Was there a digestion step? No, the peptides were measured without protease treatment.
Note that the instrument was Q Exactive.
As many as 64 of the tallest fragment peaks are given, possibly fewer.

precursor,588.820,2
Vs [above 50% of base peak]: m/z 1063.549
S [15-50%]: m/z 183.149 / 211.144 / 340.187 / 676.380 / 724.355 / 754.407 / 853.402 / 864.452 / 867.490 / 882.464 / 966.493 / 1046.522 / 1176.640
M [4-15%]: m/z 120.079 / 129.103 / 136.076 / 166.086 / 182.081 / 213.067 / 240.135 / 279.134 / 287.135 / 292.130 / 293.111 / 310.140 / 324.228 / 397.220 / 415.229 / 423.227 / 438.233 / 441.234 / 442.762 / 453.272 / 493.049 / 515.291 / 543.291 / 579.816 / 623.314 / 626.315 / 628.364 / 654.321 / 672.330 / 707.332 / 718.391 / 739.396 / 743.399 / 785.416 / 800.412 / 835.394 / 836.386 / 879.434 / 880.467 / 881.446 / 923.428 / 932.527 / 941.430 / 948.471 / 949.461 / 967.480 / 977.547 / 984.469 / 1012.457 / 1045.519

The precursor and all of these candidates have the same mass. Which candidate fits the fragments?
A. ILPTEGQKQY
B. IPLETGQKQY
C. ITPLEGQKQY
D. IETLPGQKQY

Selected: B, IPLETGQKQY.

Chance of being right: 0.99
Marked peaks:
182.081  y_1
310.140  y_2
438.233  y_3
623.314  y_5
724.355  y_6
853.402  y_7
966.493  y_8
1063.549  y_9
211.144  b_2
324.228  b_3
453.272  b_4
739.396  b_7
867.490  b_8
292.130  y_2-H2O
293.111  y_2-NH3
707.332  y_6-NH3
835.394  y_7-H2O
836.386  y_7-NH3
948.471  y_8-H2O
949.461  y_8-NH3
1045.519  y_9-H2O
1046.522  y_9-NH3
977.547  b_9-H2O
183.149  a_2
579.816  parent-H2O^2
287.135  internal-TGQ
340.187  internal-PLE
415.229  internal-TGQK
441.234  internal-PLET
626.315  internal-PLETGQ
136.076  immonium Y